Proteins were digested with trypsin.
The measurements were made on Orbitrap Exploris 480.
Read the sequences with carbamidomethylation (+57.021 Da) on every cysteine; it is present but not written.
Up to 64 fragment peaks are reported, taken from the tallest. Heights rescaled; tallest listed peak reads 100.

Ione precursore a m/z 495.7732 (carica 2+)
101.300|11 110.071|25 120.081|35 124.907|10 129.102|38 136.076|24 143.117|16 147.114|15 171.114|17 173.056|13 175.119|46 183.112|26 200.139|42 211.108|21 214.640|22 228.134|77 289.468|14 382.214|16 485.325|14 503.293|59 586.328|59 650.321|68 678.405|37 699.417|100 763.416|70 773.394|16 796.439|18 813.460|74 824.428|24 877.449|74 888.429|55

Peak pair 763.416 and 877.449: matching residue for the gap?
The spacing comes out at 114.033. That corresponds to asparagine (N), residue mass 114.043.

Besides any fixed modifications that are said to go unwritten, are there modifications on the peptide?
Yes. Reportable: oxidation on M4.

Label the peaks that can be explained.
175.119,y1
200.139,a2
211.108,b2-NH3
228.134,b2
382.214,y6++
503.293,y4
586.328,y5-CH4SO
650.321,y5
699.417,y6-CH4SO
763.416,y6
813.460,y7-CH4SO
877.449,y7

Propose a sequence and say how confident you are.
1. INIM(ox)TNLR, very strong

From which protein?
Ribosome assembly protein RSM22, mitochondrial (RSM22, P36056), residues 253 to 260.

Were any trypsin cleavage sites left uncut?
The peptide contains none.

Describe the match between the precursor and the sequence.
A theoretical m/z of 495.7737 puts the error at -1.0 ppm.